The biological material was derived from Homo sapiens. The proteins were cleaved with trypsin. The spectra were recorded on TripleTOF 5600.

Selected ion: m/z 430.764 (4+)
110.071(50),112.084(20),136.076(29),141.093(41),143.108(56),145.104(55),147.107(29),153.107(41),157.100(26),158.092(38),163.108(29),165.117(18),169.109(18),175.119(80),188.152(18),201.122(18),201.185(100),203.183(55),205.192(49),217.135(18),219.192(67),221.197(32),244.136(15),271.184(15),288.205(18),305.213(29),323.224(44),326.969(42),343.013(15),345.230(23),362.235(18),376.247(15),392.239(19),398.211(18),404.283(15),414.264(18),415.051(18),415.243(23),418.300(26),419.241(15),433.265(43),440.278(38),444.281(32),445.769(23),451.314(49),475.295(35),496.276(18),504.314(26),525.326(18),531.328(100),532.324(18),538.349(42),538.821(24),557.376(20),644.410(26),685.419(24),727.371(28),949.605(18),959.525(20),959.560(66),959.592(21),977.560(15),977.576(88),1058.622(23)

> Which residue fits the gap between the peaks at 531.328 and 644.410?
A difference of 113.082 is observed; it matches leucine or isoleucine (L/I), residue mass 113.084.

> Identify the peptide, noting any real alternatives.
[+304.2054]-RLQTSSVLVSGLR 98%

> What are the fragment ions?
175.119 = y1+, 288.205 = y2+, 345.230 = y3+, 531.328 = y5+, 644.410 = y6+, 445.769 = b5++, 977.576 = b6+, 538.821 = b7++, 158.092 = y1-NH3+, 557.376 = b2-NH3+, 685.419 = b3-NH3+, 959.560 = b6-H2O+, 1058.622 = b7-H2O+, 305.213 = cleaved tag